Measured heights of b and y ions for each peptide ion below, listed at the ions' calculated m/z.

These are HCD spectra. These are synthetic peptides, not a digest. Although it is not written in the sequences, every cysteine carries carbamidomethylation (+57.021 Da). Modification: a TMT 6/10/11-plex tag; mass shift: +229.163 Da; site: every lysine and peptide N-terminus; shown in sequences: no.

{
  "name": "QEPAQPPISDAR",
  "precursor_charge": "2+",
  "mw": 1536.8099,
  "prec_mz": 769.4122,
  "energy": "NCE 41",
  "peaks": [[175.119, 240, "y1"], [246.156, 1000, "y2"], [358.229, 470, "b1"], [361.183, 20, "y3"], [448.215, 30, "y4"], [487.271, 500, "b2"], [584.324, 70, "b3"], [655.361, 190, "b4"], [658.352, 60, "y6"], [755.405, 390, "y7"], [783.420, 290, "b5"], [883.463, 20, "y8"], [954.500, 30, "y9"], [1051.553, 300, "y10"], [1180.596, 50, "y11"]]
}

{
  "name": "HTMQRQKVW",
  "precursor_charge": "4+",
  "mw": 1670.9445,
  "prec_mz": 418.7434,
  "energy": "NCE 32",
  "peaks": [[184.118, 220, "b1²⁺"], [205.097, 350, "y1"], [234.642, 150, "b2²⁺"], [304.166, 50, "y2"], [367.229, 570, "b1"], [456.936, 340, "b7³⁺"], [468.277, 240, "b2"], [473.295, 170, "y5²⁺"], [489.959, 410, "b8³⁺"], [506.271, 120, "b6²⁺"], [537.325, 1000, "y6²⁺"], [599.317, 70, "b3"], [602.845, 790, "y7²⁺"], [653.369, 380, "y8²⁺"], [789.482, 100, "y4"]]
}

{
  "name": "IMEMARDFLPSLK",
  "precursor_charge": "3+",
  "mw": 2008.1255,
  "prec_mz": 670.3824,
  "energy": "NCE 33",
  "peaks": [[337.226, 360, "y4²⁺"], [343.254, 210, "b1"], [376.276, 200, "y1"], [393.768, 20, "y5²⁺"], [474.295, 50, "b2"], [481.262, 140, "b6²⁺"], [489.360, 110, "y2"], [538.775, 420, "b7²⁺"], [576.392, 120, "y3"], [603.337, 160, "b3"], [612.309, 140, "b8²⁺"], [638.385, 40, "y9²⁺"], [668.851, 430, "b9²⁺"], [673.445, 1000, "y4"], [703.905, 260, "y10²⁺"], [734.378, 60, "b4"], [760.894, 70, "b11²⁺"], [768.426, 80, "y11²⁺"], [786.529, 90, "y5"], [817.436, 50, "b12²⁺"], [833.947, 320, "y12²⁺"], [933.597, 110, "y6"], [1048.624, 40, "y7"], [1336.695, 50, "b9"]]
}

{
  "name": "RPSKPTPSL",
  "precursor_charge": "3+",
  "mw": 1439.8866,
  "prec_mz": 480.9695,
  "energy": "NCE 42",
  "peaks": [[132.102, 220, "y1"], [193.639, 250, "b1²⁺"], [219.134, 410, "y2"], [242.166, 60, "b2²⁺"], [285.682, 40, "b3²⁺"], [316.187, 1000, "y3"], [386.271, 310, "b1"], [417.234, 70, "y4"], [436.276, 20, "y6²⁺"], [464.311, 390, "b4²⁺"], [483.324, 30, "b2"], [512.837, 70, "b5²⁺"], [514.287, 40, "y5"], [563.361, 210, "b6²⁺"], [570.356, 190, "b3"], [611.887, 20, "b7²⁺"], [655.403, 40, "b8²⁺"], [1055.630, 50, "y8"]]
}